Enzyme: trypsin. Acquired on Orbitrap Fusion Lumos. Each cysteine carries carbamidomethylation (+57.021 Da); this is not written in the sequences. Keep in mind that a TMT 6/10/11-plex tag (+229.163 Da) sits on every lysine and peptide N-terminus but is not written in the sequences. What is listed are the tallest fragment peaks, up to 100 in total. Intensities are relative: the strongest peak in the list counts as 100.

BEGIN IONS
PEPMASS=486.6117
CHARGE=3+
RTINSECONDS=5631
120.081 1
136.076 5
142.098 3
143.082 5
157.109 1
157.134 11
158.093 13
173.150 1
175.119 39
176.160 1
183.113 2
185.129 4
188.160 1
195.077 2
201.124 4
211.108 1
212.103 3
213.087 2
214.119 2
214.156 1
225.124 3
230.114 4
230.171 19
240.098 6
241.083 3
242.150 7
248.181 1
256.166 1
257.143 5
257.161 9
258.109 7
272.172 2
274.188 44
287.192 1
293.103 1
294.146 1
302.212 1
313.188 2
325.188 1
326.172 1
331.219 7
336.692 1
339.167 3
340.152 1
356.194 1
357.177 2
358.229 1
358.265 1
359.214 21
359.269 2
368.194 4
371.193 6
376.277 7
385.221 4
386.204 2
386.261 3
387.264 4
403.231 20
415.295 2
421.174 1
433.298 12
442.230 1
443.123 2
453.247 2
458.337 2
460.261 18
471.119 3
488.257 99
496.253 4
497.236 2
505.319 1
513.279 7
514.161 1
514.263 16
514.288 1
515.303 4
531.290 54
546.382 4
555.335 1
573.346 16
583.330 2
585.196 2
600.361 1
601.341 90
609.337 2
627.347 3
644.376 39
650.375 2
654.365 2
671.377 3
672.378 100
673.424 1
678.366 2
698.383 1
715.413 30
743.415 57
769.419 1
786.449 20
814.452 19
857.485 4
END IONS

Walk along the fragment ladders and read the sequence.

The neutral mass calculated from the precursor m/z 486.6117 and charge 3+ is 1456.813 Da.

The y series goes from the C-terminus, and its starting value is water plus a proton (19.018):
y1 175.119: +156.101 = R
y2 274.188: +99.069 = V
y3 403.231: +129.043 = E
y4 531.290: +128.059 = Q
y5 644.376: +113.086 = L/I
y6 715.413: +71.037 = A
y7 786.449: +71.036 = A
y8 857.485: +71.036 = A
MH+ - last y ion: 600.34 = residues not identified by this step

b-ion ladder, read starting at the N-terminus, from a single proton (1.007):
b1 359.214: +358.207 = E with the terminal +229.16
b2 488.257: +129.043 = E
b3 601.341: +113.084 = L/I
b4 672.378: +71.037 = A
b5 743.415: +71.037 = A
b6 814.452: +71.037 = A

Match = EELAAALQEVR, mass (calc.) = 1456.809 Da. Telling L from I takes more than these masses.

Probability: 0.99
Ion assignments: 143.08 (int(AA)); 157.11 (y1-H2O); 157.13 (int(LA-CO)); 158.09 (y1-NH3); 175.12 (y1); 185.13 (int(LA)); 214.12 (int(AAA)); 214.16 (int(LQ-CO)); 230.11 (int(QE-CO)); 230.17 (intact tag); 240.10 (int(QE-H2O)); 242.15 (int(LQ)); 256.17 (int(LAA)); 257.14 (y4-H2O++); 257.16 (y2-NH3); 258.11 (int(QE)); 274.19 (y2); 313.19 (int(ALQ)); 331.22 (a1); 339.17 (int(QEV-H2O)); 357.18 (int(QEV)); 359.21 (b1); 371.19 (int(LQE)); 385.22 (y3-H2O); 386.20 (y3-NH3); 403.23 (y3); 442.23 (int(ALQE)); 460.26 (a2); 488.26 (b2); 513.28 (y4-H2O); 514.26 (y4-NH3); 531.29 (y4); 573.35 (a3); 583.33 (b3-H2O); 601.34 (b3); 627.35 (y5-NH3); 644.38 (y5); 654.37 (b4-H2O); 672.38 (b4); 698.38 (y6-NH3); 715.41 (y6); 743.42 (b5); 769.42 (y7-NH3); 786.45 (y7); 814.45 (b6); 857.49 (y8)